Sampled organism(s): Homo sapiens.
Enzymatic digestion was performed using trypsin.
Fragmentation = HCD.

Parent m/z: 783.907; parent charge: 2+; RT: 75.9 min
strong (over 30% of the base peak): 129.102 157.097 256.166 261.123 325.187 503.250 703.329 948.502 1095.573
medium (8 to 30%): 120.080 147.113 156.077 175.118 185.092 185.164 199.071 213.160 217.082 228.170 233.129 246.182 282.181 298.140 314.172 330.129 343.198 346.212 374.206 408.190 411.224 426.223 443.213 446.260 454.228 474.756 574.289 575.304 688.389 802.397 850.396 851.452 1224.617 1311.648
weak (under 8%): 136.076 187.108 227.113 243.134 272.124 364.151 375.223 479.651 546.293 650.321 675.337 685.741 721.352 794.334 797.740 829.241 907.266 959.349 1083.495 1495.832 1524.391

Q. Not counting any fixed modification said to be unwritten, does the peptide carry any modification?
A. Yes, specifically carbamylation on the N-terminus.

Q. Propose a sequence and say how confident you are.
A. [+43.0058]-LVSEFPYIEAEVK
Match probability: 0.99

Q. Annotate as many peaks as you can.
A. imm F at 120.080, a(1) at 129.102, imm Y at 136.076, y(1) at 147.113, b(1) at 157.097, VS internal at 187.108, SE-H2O internal at 199.071, SE internal at 217.082, a(2) at 228.170, PY-CO internal at 233.129, IE internal at 243.134, y(2) at 246.182, b(2) at 256.166, PY internal at 261.123, IEA internal at 314.172, b(3)-H2O at 325.187, EAE internal at 330.129, b(3) at 343.198, SEF internal at 364.151, PYI internal at 374.206, y(3) at 375.223, FPY internal at 408.190, IEAE internal at 443.213, y(4) at 446.260, b(4)-H2O at 454.228, y(8)++ at 474.756, PYIE internal at 503.250, PYIEA internal at 574.289, y(5) at 575.304, y(6) at 688.389, PYIEAE internal at 703.329, y(7) at 851.452, y(8) at 948.502, y(9) at 1095.573, y(10) at 1224.617, y(11) at 1311.648

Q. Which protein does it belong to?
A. Glycerol-3-phosphate dehydrogenase, mitochondrial (GPD2, P43304), residues 526 to 538.

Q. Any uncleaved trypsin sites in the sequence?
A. No, none.

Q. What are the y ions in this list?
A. y1, y2, y3, y4, y5, y6, y7, y8, y9, y10 and y11.

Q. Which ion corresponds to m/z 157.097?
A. m/z 157.097 represents b(1), namely the first residue (L), charge 1+.